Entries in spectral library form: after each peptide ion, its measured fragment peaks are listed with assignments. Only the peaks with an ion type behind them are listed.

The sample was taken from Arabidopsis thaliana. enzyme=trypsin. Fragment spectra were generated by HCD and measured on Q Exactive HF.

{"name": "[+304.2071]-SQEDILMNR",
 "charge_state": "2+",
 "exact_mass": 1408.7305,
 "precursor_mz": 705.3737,
 "peak_list": [[646.3699,9999,"y5"],[175.1190,6443,"y1"],[764.3733,5949,"b4"],[305.2139,2975,"intact tag"],[877.4589,2047,"b5"],[272.1352,1612,"y2-NH3"],[761.3966,1483,"y6"],[158.0922,1429,"y1-NH3"],[392.2466,1273,"b1"],[102.0553,1222,"immonium E"],[990.5382,1197,"b6"],[533.2862,1129,"y4"],[112.0873,1056,"immonium R-NH3"],[403.1756,960,"y3-NH3"],[104.0533,951,"immonium M"],[420.1982,840,"y3"],[101.0710,783,"immonium Q"],[520.2999,776,"b2"],[649.3450,637,"b3"],[289.1603,636,"y2"],[744.3693,602,"y6-NH3"],[1018.5034,585,"y8"],[629.3418,583,"y5-NH3"],[890.4439,568,"y7"],[849.4629,532,"a5"]]}
Conf.: 0.99

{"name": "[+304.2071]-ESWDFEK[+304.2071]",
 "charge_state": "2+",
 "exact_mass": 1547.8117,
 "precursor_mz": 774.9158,
 "peak_list": [[451.3200,9999,"y1"],[305.2144,8093,"intact tag"],[434.2572,6813,"b1"],[822.3952,6427,"b4"],[727.4308,5580,"y3"],[406.2619,3458,"a1"],[580.3630,2995,"y2"],[521.2895,2513,"b2"],[842.4582,1909,"y4"],[969.4626,1558,"b5"],[679.3734,1211,"a3"],[120.0811,1181,"immonium F"],[707.3690,1147,"b3"],[824.4511,1119,"y4-H2O"],[562.3525,742,"y2-H2O"],[1028.5345,679,"y5"]]}
Conf.: 0.99